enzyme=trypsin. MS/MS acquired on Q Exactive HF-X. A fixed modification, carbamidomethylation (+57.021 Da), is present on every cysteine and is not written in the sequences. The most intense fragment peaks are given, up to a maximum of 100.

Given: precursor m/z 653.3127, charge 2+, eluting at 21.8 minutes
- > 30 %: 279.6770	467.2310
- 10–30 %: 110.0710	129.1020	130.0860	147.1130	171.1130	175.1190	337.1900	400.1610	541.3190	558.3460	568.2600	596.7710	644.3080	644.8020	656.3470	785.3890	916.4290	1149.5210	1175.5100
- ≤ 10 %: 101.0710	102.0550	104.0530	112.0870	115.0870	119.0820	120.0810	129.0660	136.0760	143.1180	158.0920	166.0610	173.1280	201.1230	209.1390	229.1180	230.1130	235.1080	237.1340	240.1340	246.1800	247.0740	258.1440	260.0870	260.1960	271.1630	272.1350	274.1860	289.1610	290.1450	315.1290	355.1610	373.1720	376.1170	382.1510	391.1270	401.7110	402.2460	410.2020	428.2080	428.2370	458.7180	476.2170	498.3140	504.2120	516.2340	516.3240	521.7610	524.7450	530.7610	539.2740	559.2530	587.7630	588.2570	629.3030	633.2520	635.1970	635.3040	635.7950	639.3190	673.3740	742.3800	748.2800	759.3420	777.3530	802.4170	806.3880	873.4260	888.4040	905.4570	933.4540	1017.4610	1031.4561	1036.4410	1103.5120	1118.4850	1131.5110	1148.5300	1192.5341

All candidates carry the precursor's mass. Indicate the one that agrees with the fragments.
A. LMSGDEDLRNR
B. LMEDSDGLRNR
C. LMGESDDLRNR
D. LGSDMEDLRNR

LGSDMEDLRNR, candidate D. The b and y ions that match come to 14 for A, 8 for B, 11 for C and 21 for D.

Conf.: 99%
Labelled peaks: immonium E = 102.0550, immonium M = 104.0530, immonium R-NH3 = 112.0870, a2 = 143.1180, y1-NH3 = 158.0920, b2 = 171.1130, y1 = 175.1190, int(DL-CO) = 201.1230, int(DL) = 229.1180, b3-H2O = 240.1340, int(DM) = 247.0740, b3 = 258.1440, int(GSD) = 260.0870, y2-NH3 = 272.1350, y2 = 289.1610, y5++ = 337.1900, b4-H2O = 355.1610, b4 = 373.1720, int(DME) = 376.1170, int(GSDM) = 391.1270, y6++ = 401.7110, y3-NH3 = 428.2370, y7-NH3++ = 458.7180, y7++ = 467.2310, a5 = 476.2170, b5 = 504.2120, y8-NH3++ = 516.2340, y8++ = 524.7450, y4-NH3 = 541.3190, y4 = 558.3460, y9-H2O++ = 559.2530, y9++ = 568.2600, y10-H2O++ = 587.7630, y10-NH3++ = 588.2570, y10++ = 596.7710, b6 = 633.2520, prec-H2O++ = 644.3080, prec-NH3++ = 644.8020, y5-NH3 = 656.3470, y5 = 673.3740, b7 = 748.2800, y6-NH3 = 785.3890, y6 = 802.4170, y7-NH3 = 916.4290, y7 = 933.4540, b9 = 1017.4610, y8-NH3 = 1031.4561, a10 = 1103.5120, y9-NH3 = 1118.4850, b10 = 1131.5110, y10-NH3 = 1175.5100, y10 = 1192.5341